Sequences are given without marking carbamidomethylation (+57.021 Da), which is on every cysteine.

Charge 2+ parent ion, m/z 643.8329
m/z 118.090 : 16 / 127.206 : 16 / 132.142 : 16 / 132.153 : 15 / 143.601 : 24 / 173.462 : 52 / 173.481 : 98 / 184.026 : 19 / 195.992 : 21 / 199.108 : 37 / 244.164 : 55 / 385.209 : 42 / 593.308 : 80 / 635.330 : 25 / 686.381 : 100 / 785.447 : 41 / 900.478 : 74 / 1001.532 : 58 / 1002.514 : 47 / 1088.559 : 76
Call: TPSTDVAAAGTAPK, firm
Formula: C54H91N15O21; Mass error: -0.1 ppm; Explained intensity: 60%; Bonds covered: 7 of 13; From protein: Ubiquitin protease cofactor (nxt3, B6K0U8); Taxon: Schizosaccharomyces japonicus; Observed mass: 1285.651 Da
Fragment matches: 199.108 = b2, 244.164 = y2, 593.308 = y13++, 635.330 = precursor-NH3++, 686.381 = y8, 785.447 = y9, 900.478 = y10, 1001.532 = y11, 1088.559 = y12

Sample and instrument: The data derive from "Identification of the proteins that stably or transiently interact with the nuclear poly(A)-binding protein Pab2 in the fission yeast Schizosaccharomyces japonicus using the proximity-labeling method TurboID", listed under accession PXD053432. Sample source (organism): Schizosaccharomyces japonicus. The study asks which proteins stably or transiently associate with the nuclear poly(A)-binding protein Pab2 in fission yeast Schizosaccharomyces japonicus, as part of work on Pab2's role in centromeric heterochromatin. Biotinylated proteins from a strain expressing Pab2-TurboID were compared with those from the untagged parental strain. Experimental condition: material: vegetative cells; genotype: Pab2-TurboID fusion; treatment: bait: Pab2-TurboID proximity labeling; extract: streptavidin enrichment of biotinylated proteins. The peptides come from proteins digested with trypsin. Acquisition: HCD on Orbitrap Fusion.